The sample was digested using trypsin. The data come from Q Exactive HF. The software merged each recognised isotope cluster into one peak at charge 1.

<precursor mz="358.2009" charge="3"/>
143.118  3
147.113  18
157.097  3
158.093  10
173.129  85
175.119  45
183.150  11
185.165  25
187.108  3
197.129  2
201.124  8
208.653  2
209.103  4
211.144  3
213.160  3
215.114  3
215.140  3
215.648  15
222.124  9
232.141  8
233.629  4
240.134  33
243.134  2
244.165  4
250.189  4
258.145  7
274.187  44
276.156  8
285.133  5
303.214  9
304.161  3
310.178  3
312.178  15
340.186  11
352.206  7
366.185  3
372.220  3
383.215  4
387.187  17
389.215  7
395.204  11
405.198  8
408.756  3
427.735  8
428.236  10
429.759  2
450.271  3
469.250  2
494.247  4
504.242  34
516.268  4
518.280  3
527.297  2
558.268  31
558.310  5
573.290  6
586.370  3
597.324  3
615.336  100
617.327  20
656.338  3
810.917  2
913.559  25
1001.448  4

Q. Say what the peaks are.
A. 147.11 y1, 276.16 y2, 405.20 y3, 518.28 y4, 615.34 y5, 372.22 y6 2+, 201.12 b2, 258.15 y2-H2O, 387.19 y3-H2O, 597.32 y5-H2O, 427.74 y7-H2O 2+, 173.13 a2, 340.19 PIE internal

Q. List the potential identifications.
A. SIEKPIEEK (99%)